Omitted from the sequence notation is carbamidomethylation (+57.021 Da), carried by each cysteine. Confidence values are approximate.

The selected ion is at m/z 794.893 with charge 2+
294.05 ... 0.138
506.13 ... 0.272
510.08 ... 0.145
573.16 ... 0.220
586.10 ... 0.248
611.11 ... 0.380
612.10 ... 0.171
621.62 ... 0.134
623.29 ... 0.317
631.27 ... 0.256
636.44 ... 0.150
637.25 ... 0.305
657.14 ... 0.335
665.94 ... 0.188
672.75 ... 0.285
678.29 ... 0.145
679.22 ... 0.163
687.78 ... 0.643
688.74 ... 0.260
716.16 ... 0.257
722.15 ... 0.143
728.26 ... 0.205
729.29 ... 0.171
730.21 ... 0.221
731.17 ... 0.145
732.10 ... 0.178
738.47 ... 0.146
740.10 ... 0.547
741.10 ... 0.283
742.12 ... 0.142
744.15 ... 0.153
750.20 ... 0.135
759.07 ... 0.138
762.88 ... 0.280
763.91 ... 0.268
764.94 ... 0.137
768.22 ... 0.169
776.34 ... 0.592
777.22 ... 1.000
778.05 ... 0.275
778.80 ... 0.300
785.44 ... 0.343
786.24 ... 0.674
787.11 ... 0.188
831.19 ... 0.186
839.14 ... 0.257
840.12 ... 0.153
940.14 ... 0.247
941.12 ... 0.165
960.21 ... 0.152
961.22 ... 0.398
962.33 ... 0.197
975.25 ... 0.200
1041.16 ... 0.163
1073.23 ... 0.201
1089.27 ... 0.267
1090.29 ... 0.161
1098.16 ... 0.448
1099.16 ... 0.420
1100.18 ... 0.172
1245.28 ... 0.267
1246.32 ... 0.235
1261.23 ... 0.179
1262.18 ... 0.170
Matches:
* ITLYGTTVETTDM(ox)K - high
Chemical formula: C68H113N15O26S; Share of listed intensity explained: 33%
Peak assignments: 294.05 -> y2; 510.08 -> y4; 611.11 -> y5; 612.10 -> y5 M+1; 631.27 -> b6-18 or y11^2+; 687.78 -> y12^2+; 722.15 -> y6-18 or a7; 732.10 -> b7-18; 740.10 -> y6; 741.10 -> y6 M+1; 750.20 -> b7; 785.44 -> precursor-18^2+; 831.19 -> b8-18; 839.14 -> y7; 840.12 -> y7 M+1; 940.14 -> y8; 941.12 -> y8 M+1; 960.21 -> b9-18; 1041.16 -> y9; 1098.16 -> y10; 1261.23 -> y11; 1262.18 -> y11 M+1

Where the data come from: The peptides result from digestion with trypsin. Precursor fragmentation: CID. Fragment masses are of low resolution, good to about 0.5 m/z.